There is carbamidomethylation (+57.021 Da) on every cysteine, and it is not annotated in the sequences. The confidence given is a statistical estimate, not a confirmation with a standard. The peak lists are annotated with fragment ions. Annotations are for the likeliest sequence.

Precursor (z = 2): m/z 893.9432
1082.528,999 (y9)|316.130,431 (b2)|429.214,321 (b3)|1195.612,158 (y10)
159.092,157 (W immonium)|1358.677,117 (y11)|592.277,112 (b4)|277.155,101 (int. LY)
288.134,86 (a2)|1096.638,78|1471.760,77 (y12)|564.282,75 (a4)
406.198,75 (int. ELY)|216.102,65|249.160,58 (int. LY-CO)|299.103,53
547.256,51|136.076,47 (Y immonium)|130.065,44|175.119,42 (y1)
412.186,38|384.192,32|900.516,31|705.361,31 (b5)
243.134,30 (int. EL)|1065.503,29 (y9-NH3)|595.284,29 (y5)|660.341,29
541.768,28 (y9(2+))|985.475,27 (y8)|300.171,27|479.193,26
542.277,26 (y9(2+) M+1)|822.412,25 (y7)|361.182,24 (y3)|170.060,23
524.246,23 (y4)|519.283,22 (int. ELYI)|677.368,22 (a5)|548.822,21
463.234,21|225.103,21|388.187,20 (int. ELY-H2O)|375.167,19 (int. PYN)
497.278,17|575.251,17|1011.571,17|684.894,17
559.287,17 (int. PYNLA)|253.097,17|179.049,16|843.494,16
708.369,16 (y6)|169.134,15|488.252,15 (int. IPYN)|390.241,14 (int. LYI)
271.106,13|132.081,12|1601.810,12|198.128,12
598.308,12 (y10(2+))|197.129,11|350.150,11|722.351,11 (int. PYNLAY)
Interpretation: WELYIPYNLAYGER (99%)
Mods: none | Chemical formula: C86H119N19O23 | Precursor mass error: -0.4 ppm | Intensity explained: 81% | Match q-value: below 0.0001 | Protein: Peptidyl-prolyl cis-trans isomerase (GPY51_13550, A0A6L9JM11) | Species: Photorhabdus laumondii

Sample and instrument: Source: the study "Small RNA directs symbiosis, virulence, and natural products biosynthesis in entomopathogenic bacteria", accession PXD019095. Derived from Photorhabdus laumondii. Peptides were generated by digestion with trypsin. Mass spectrometer used: Q Exactive.